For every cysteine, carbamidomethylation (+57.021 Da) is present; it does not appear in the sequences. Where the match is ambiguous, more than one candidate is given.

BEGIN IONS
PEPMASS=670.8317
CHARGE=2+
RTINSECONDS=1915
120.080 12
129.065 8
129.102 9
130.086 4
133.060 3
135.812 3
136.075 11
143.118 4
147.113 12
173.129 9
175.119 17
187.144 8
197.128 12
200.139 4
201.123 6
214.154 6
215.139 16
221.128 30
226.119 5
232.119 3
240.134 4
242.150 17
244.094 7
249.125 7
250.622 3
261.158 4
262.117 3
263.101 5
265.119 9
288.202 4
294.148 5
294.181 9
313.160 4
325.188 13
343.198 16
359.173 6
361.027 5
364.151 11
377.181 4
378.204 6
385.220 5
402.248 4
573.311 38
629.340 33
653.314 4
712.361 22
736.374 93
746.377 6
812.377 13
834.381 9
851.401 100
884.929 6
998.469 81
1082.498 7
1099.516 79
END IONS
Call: GAITFDYGNNIR [0.99]
PTMs: none | Molecular formula: C59H89N17O19 | Monoisotopic mass: 1339.6521 Da | Error: -2.4 ppm | Backbone bonds with an ion: 9 of 11 | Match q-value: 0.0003 | Measured neutral mass: 1339.649 Da | Order not shown by the fragments: G1-A2, G8-N9
Matched peaks:
mz,ion
851.40,y7
736.37,y6
998.47,y8
1099.52,y9
573.31,y5
221.13,internal-TF-CO
242.15,b3
175.12,y1
215.14,internal-IT
343.20,b4
325.19,b4-H2O
120.08,immonium F
197.13,internal-IT-H2O
136.08,immonium Y
364.15,internal-TFD
834.38,y7-NH3
187.14,internal-IT-CO
129.07,b2
1082.50,y9-NH3
249.13,internal-TF
214.15,a3
263.10,internal-FD
385.22,y3-NH3
402.25,y3
288.20,y2

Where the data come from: Proteins were cut into peptides with trypsin. Spectra were recorded on Q Exactive HF using HCD fragmentation.